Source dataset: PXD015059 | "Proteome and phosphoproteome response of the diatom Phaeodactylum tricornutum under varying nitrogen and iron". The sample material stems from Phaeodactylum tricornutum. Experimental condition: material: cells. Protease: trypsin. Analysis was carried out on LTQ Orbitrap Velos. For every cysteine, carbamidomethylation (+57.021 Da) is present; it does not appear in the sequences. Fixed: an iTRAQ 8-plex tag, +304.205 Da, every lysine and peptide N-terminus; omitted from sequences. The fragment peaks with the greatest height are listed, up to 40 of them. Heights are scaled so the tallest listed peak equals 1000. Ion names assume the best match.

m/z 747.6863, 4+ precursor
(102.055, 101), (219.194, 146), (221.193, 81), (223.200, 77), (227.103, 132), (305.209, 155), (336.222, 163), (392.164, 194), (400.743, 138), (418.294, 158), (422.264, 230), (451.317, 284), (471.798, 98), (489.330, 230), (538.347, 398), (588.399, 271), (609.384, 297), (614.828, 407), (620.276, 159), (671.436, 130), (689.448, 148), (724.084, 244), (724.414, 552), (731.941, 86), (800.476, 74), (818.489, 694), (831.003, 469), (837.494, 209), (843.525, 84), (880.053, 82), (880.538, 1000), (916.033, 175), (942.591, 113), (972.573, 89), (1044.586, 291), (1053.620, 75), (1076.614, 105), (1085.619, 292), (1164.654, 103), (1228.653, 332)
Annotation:
ion	m/z
y1+	451.317
y2+	538.347
y3+	609.384
y4+	724.414
y5+	837.494
y8+	1228.653
y8++	614.828
y11++	916.033
y12++	972.573
y14++	1085.619
y14+++	724.084
b1+	418.294
b2+	489.330
b3+	588.399
b4+	689.448
b5+	818.489
b7+	1044.586
b10++	831.003
b11++	880.538
y8-CH4SO+	1164.654
y14-CH4SO++	1053.620
y14-H2O++	1076.614
b4-H2O+	671.436
b5-H2O+	800.476
EP internal	227.103
PFM(+15.99) internal	392.164
PFM(+15.99)LD internal	620.276
PEIAK internal	843.525
PEIAKV internal	942.591
immonium E	102.055
whole tag	305.209
Best candidate: IAVTEPEIAKVPFM(+15.99)LDASK (prob. 99%)
Mods: oxidation on M14 | Chemical formula: C115[13C]21H227N30[15N]3O38S | Monoisotopic mass: 2986.7181 Da | Matched intensity: 88% | Backbone bonds with an ion: 14 of 18 | Observed mass: 2986.716 Da | Order not shown by the fragments: P6-E7, A9-K10, P12-M14